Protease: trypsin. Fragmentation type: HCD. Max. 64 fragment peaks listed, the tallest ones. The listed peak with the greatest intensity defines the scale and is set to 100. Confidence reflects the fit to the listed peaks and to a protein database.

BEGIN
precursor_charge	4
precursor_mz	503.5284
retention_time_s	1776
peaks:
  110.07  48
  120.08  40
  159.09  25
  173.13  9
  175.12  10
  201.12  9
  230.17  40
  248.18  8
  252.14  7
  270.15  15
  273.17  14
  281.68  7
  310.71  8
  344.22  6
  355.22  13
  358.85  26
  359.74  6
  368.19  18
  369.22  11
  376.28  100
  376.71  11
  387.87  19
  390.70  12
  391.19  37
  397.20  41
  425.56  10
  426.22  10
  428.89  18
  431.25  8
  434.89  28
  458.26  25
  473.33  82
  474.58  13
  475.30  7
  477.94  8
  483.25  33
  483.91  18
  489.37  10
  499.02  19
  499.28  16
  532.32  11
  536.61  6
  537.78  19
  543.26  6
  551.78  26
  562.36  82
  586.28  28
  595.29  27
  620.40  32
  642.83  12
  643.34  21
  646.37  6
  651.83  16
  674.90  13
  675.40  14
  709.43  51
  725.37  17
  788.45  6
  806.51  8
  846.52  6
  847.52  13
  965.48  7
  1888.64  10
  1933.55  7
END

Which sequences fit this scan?
[TMT6plex]-NNAGGHANHSLFWK[TMT6plex] 99%

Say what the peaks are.
376.28 [y1] | 562.36 [y2] | 281.68 [y2^2+] | 709.43 [y3] | 355.22 [y3^2+] | 344.22 [b1] | 458.26 [b2] | 643.34 [b5] | 390.70 [b6^2+] | 426.22 [b7^2+] | 965.48 [b8] | 483.25 [b8^2+] | 551.78 [b9^2+] | 368.19 [b9^3+] | 595.29 [b10^2+] | 397.20 [b10^3+] | 651.83 [b11^2+] | 434.89 [b11^3+] | 725.37 [b12^2+] | 483.91 [b12^3+] | 273.17 [y2-17^2+] | 543.26 [b9-17^2+] | 586.28 [b10-18^2+] | 642.83 [b11-18^2+] | 499.02 [precursor-18^4+] | 173.13 [internal SL-28] | 201.12 [internal SL] | 110.07 [imm H] | 120.08 [imm F] | 159.09 [imm W] | 230.17 [cleaved tag] | 499.28 [precursor-18^4+ 13C]

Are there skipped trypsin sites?
Missed cleavages: none.

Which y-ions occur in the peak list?
y1, y2 and y3.

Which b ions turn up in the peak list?
b1, b2, b5, b6, b7, b8, b9, b10, b11 and b12.